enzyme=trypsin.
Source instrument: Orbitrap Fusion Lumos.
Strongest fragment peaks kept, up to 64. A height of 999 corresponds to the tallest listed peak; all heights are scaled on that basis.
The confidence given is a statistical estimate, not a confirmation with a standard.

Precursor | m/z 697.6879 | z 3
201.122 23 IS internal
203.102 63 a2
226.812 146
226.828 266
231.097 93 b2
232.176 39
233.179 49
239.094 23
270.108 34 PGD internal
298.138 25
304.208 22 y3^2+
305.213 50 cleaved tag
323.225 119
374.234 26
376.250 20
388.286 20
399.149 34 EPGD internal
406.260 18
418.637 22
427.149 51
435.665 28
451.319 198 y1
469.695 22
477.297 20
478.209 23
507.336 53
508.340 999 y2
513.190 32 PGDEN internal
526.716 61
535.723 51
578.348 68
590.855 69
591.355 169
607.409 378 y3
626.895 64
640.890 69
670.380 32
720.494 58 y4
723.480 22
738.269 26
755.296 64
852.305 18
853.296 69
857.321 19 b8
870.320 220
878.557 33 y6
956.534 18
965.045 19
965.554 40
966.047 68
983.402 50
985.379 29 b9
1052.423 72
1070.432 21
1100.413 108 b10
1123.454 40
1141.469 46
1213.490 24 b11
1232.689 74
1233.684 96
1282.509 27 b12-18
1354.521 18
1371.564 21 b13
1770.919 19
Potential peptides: {"TEPGDENNQDISALVGK(tmtpro)": "secure"}
Mods: a TMTpro tag on K17 | Chemical formula: C81[13C]7H144N22[15N]2O34 | Cleavages seen: 9 of 16 | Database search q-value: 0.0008